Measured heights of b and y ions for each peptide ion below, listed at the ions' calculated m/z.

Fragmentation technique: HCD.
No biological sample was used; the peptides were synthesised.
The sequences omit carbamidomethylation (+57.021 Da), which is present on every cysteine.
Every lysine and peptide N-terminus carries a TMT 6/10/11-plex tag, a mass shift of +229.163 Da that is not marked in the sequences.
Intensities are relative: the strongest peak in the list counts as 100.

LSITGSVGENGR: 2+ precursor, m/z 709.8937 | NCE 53
m_z=175.119 abundance=57 ion=y1,
m_z=232.140 abundance=21 ion=y2,
m_z=343.254 abundance=78 ion=b1,
m_z=346.183 abundance=26 ion=y3,
m_z=430.286 abundance=100 ion=b2,
m_z=532.247 abundance=5 ion=y5,
m_z=543.370 abundance=33 ion=b3,
m_z=631.316 abundance=5 ion=y6,
m_z=644.418 abundance=12 ion=b4,
m_z=701.440 abundance=28 ion=b5,
m_z=775.369 abundance=5 ion=y8,
m_z=788.472 abundance=14 ion=b6

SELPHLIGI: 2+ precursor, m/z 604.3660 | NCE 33
m_z=302.207 abundance=1 ion=y3,
m_z=397.224 abundance=100 ion=b5^2,
m_z=446.245 abundance=2 ion=b2,
m_z=453.766 abundance=49 ion=b6^2,
m_z=510.308 abundance=12 ion=b7^2,
m_z=538.819 abundance=7 ion=b8^2,
m_z=559.329 abundance=15 ion=b3,
m_z=656.382 abundance=5 ion=b4,
m_z=793.441 abundance=8 ion=b5,
m_z=906.525 abundance=1 ion=b6

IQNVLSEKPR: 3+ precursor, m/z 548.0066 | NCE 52
m_z=175.119 abundance=44 ion=y1,
m_z=272.172 abundance=41 ion=y2,
m_z=315.218 abundance=3 ion=y3^2,
m_z=343.254 abundance=79 ion=b1,
m_z=423.256 abundance=1 ion=y5^2,
m_z=471.313 abundance=99 ion=b2,
m_z=479.798 abundance=1 ion=y6^2,
m_z=529.332 abundance=2 ion=y7^2,
m_z=585.356 abundance=100 ion=b3,
m_z=586.353 abundance=25 ion=y8^2,
m_z=629.430 abundance=9 ion=y3,
m_z=684.424 abundance=19 ion=b4,
m_z=758.472 abundance=5 ion=y4,
m_z=797.508 abundance=7 ion=b5,
m_z=845.504 abundance=13 ion=y5,
m_z=884.540 abundance=4 ion=b6,
m_z=958.588 abundance=12 ion=y6,
m_z=1013.583 abundance=2 ion=b7,
m_z=1057.657 abundance=3 ion=y7,
m_z=1171.700 abundance=3 ion=y8,
m_z=1299.758 abundance=2 ion=y9

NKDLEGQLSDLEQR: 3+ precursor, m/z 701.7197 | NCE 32
m_z=175.119 abundance=19 ion=y1,
m_z=303.178 abundance=56 ion=y2,
m_z=344.213 abundance=4 ion=b1,
m_z=351.239 abundance=5 ion=b2^2,
m_z=408.753 abundance=100 ion=b3^2,
m_z=432.220 abundance=2 ion=y3,
m_z=465.295 abundance=16 ion=b4^2,
m_z=529.816 abundance=42 ion=b5^2,
m_z=545.304 abundance=55 ion=y4,
m_z=558.327 abundance=11 ion=b6^2,
m_z=622.356 abundance=51 ion=b7^2,
m_z=660.331 abundance=6 ion=y5,
m_z=678.898 abundance=28 ion=b8^2,
m_z=722.414 abundance=10 ion=b9^2,
m_z=747.363 abundance=20 ion=y6,
m_z=779.927 abundance=100 ion=b10^2,
m_z=816.498 abundance=4 ion=b3,
m_z=836.470 abundance=20 ion=b11^2,
m_z=860.447 abundance=15 ion=y7,
m_z=880.473 abundance=5 ion=y13^2,
m_z=900.991 abundance=40 ion=b12^2,
m_z=965.020 abundance=17 ion=b13^2,
m_z=988.506 abundance=5 ion=y8,
m_z=1045.527 abundance=23 ion=y9,
m_z=1058.625 abundance=4 ion=b5,
m_z=1115.646 abundance=2 ion=b6,
m_z=1174.570 abundance=9 ion=y10,
m_z=1243.705 abundance=2 ion=b7,
m_z=1287.654 abundance=22 ion=y11,
m_z=1402.681 abundance=5 ion=y12

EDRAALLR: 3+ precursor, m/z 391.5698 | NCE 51
m_z=175.119 abundance=100 ion=y1,
m_z=272.184 abundance=4 ion=y5^2,
m_z=288.203 abundance=16 ion=y2,
m_z=315.674 abundance=40 ion=b3^2,
m_z=350.235 abundance=2 ion=y6^2,
m_z=351.193 abundance=5 ion=b4^2,
m_z=359.213 abundance=23 ion=b1,
m_z=386.711 abundance=2 ion=b5^2,
m_z=401.287 abundance=9 ion=y3,
m_z=472.324 abundance=12 ion=y4,
m_z=474.240 abundance=36 ion=b2,
m_z=543.361 abundance=11 ion=y5,
m_z=630.341 abundance=1 ion=b3,
m_z=701.378 abundance=4 ion=b4

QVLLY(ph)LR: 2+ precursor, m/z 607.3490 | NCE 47
m_z=175.119 abundance=100 ion=y1,
m_z=288.203 abundance=17 ion=y2,
m_z=358.229 abundance=95 ion=b1,
m_z=457.297 abundance=92 ion=b2,
m_z=531.233 abundance=13 ion=y3,
m_z=570.381 abundance=95 ion=b3,
m_z=644.317 abundance=15 ion=y4,
m_z=683.465 abundance=40 ion=b4,
m_z=757.401 abundance=16 ion=y5,
m_z=856.469 abundance=12 ion=y6,
m_z=926.495 abundance=5 ion=b5

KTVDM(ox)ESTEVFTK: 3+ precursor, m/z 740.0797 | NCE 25
m_z=376.276 abundance=21 ion=y1,
m_z=394.276 abundance=5 ion=b3^2,
m_z=451.789 abundance=100 ion=b4^2,
m_z=477.323 abundance=40 ion=y2,
m_z=525.307 abundance=6 ion=b5^2,
m_z=589.828 abundance=19 ion=b6^2,
m_z=624.392 abundance=78 ion=y3,
m_z=633.344 abundance=34 ion=b7^2,
m_z=683.868 abundance=25 ion=b8^2,
m_z=723.460 abundance=38 ion=y4,
m_z=748.389 abundance=85 ion=b9^2,
m_z=797.924 abundance=90 ion=b10^2,
m_z=852.503 abundance=20 ion=y5,
m_z=871.458 abundance=31 ion=b11^2,
m_z=902.571 abundance=4 ion=b4,
m_z=921.982 abundance=14 ion=b12^2,
m_z=953.551 abundance=13 ion=y6,
m_z=1040.583 abundance=12 ion=y7,
m_z=1169.625 abundance=3 ion=y8,
m_z=1316.661 abundance=23 ion=y9

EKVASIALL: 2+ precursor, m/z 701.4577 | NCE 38
m_z=245.186 abundance=5 ion=y2,
m_z=359.213 abundance=2 ion=b1,
m_z=443.792 abundance=14 ion=b4^2,
m_z=487.308 abundance=59 ion=b5^2,
m_z=543.850 abundance=56 ion=b6^2,
m_z=579.368 abundance=100 ion=b7^2,
m_z=635.910 abundance=18 ion=b8^2,
m_z=716.471 abundance=2 ion=b2,
m_z=815.539 abundance=2 ion=b3,
m_z=886.576 abundance=2 ion=b4,
m_z=973.608 abundance=5 ion=b5,
m_z=1086.692 abundance=3 ion=b6,
m_z=1157.729 abundance=4 ion=b7

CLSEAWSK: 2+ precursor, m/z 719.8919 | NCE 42
m_z=376.276 abundance=40 ion=y1,
m_z=390.201 abundance=100 ion=b1,
m_z=463.308 abundance=56 ion=y2,
m_z=503.285 abundance=31 ion=b2,
m_z=590.317 abundance=33 ion=b3,
m_z=649.387 abundance=30 ion=y3,
m_z=719.360 abundance=64 ion=b4,
m_z=720.424 abundance=32 ion=y4,
m_z=790.397 abundance=44 ion=b5,
m_z=849.467 abundance=7 ion=y5,
m_z=936.499 abundance=11 ion=y6,
m_z=976.476 abundance=9 ion=b6,
m_z=1049.583 abundance=5 ion=y7

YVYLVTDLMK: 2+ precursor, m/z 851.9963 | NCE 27
m_z=376.276 abundance=50 ion=y1,
m_z=393.234 abundance=68 ion=b1,
m_z=492.302 abundance=83 ion=b2,
m_z=507.316 abundance=33 ion=y2,
m_z=620.400 abundance=100 ion=y3,
m_z=655.365 abundance=54 ion=b3,
m_z=735.427 abundance=27 ion=y4,
m_z=768.449 abundance=69 ion=b4,
m_z=836.475 abundance=88 ion=y5,
m_z=867.518 abundance=73 ion=b5,
m_z=935.543 abundance=60 ion=y6,
m_z=968.565 abundance=23 ion=b6,
m_z=1048.627 abundance=41 ion=y7,
m_z=1083.592 abundance=76 ion=b7,
m_z=1196.676 abundance=26 ion=b8,
m_z=1211.691 abundance=70 ion=y8,
m_z=1310.759 abundance=49 ion=y9,
m_z=1327.717 abundance=24 ion=b9

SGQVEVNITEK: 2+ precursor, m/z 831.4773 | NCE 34
m_z=317.202 abundance=41 ion=b1,
m_z=374.224 abundance=27 ion=b2,
m_z=376.276 abundance=100 ion=y1,
m_z=502.282 abundance=82 ion=b3,
m_z=505.318 abundance=42 ion=y2,
m_z=601.351 abundance=52 ion=b4,
m_z=606.366 abundance=76 ion=y3,
m_z=719.450 abundance=25 ion=y4,
m_z=730.393 abundance=89 ion=b5,
m_z=829.462 abundance=52 ion=b6,
m_z=833.493 abundance=58 ion=y5,
m_z=932.561 abundance=31 ion=y6,
m_z=943.505 abundance=48 ion=b7,
m_z=1056.589 abundance=25 ion=b8,
m_z=1061.604 abundance=24 ion=y7,
m_z=1157.636 abundance=6 ion=b9,
m_z=1160.672 abundance=11 ion=y8,
m_z=1286.679 abundance=7 ion=b10,
m_z=1288.731 abundance=3 ion=y9,
m_z=1345.752 abundance=8 ion=y10

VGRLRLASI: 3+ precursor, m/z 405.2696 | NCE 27
m_z=132.102 abundance=100 ion=y1,
m_z=219.134 abundance=95 ion=y2,
m_z=271.684 abundance=100 ion=b3^2,
m_z=329.239 abundance=5 ion=b1,
m_z=406.277 abundance=42 ion=b5^2,
m_z=443.285 abundance=11 ion=y8^2,
m_z=462.819 abundance=5 ion=b6^2,
m_z=498.337 abundance=21 ion=b7^2,
m_z=541.853 abundance=16 ion=b8^2,
m_z=559.356 abundance=21 ion=y5,
m_z=672.440 abundance=37 ion=y6

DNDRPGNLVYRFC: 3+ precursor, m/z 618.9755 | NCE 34
m_z=179.048 abundance=76 ion=y1,
m_z=326.117 abundance=47 ion=y2,
m_z=345.197 abundance=57 ion=b1,
m_z=365.688 abundance=67 ion=b4^2,
m_z=459.240 abundance=21 ion=b2,
m_z=482.218 abundance=11 ion=y3,
m_z=499.746 abundance=45 ion=b7^2,
m_z=556.288 abundance=60 ion=b8^2,
m_z=563.279 abundance=7 ion=y9^2,
m_z=574.267 abundance=92 ion=b3,
m_z=605.823 abundance=100 ion=b9^2,
m_z=641.330 abundance=90 ion=y10^2,
m_z=645.281 abundance=69 ion=y4,
m_z=687.354 abundance=46 ion=b10^2,
m_z=698.843 abundance=7 ion=y11^2,
m_z=744.350 abundance=57 ion=y5,
m_z=755.865 abundance=68 ion=y12^2,
m_z=857.434 abundance=26 ion=y6,
m_z=971.477 abundance=13 ion=y7,
m_z=1028.498 abundance=20 ion=y8,
m_z=1125.551 abundance=61 ion=y9

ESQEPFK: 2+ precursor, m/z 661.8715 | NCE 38
m_z=359.213 abundance=37 ion=b1,
m_z=376.276 abundance=37 ion=y1,
m_z=446.245 abundance=19 ion=b2,
m_z=523.344 abundance=6 ion=y2,
m_z=574.303 abundance=29 ion=b3,
m_z=620.397 abundance=100 ion=y3,
m_z=703.346 abundance=67 ion=b4,
m_z=749.440 abundance=12 ion=y4,
m_z=800.399 abundance=5 ion=b5,
m_z=877.498 abundance=5 ion=y5,
m_z=947.467 abundance=7 ion=b6,
m_z=964.530 abundance=20 ion=y6